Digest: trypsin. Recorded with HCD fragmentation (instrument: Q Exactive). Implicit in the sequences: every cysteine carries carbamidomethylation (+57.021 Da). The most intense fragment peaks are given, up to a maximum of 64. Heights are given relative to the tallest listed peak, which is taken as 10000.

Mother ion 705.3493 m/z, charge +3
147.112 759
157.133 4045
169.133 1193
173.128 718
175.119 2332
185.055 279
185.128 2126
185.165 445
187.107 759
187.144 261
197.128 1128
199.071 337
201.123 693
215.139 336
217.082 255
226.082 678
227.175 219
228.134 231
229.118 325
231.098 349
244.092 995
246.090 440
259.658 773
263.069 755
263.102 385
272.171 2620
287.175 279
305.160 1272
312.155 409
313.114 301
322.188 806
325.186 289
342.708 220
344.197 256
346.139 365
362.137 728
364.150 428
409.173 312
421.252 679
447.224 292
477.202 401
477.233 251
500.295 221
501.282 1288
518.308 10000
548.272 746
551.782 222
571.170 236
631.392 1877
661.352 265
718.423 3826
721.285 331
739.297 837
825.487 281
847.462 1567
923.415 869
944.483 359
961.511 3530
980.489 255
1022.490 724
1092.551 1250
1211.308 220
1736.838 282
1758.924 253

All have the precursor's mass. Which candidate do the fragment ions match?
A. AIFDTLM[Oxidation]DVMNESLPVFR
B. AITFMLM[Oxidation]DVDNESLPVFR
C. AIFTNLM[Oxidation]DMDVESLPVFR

Choice A, AIFDTLM[Oxidation]DVMNESLPVFR. Matched fragment ions of the b and y series: 16 for A, 10 for B and 9 for C.

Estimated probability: 0.99
Fragment matches: {"157.133": "a2+", "169.133": "int. PV-CO", "173.128": "int. SL-CO", "175.119": "y1+", "185.128": "b2+", "187.144": "int. TL-CO", "197.128": "int. PV", "199.071": "int. DT-H2O", "201.123": "int. SL", "215.139": "int. TL", "217.082": "int. DT", "226.082": "int. NE-H2O", "244.092": "int. NE", "246.090": "int. MN", "259.658": "y4++", "263.069": "int. M[Oxidation]D", "263.102": "int. FD", "305.160": "y2-NH3+", "322.188": "y2+", "344.197": "int. PVF", "346.139": "int. FDT-H2O", "362.137": "int. M[Oxidation]DV", "364.150": "int. FDT", "421.252": "y3+", "447.224": "b4+", "477.202": "int. DTLM[Oxidation]", "477.233": "int. IFDT", "500.295": "y4-H2O+", "501.282": "y4-NH3+", "518.308": "y4+", "548.272": "b5+", "631.392": "y5+", "661.352": "b6+", "718.423": "y6+", "847.462": "y7+", "923.415": "b8+", "944.483": "y8-NH3+", "961.511": "y8+", "1022.490": "b9+", "1092.551": "y9+"}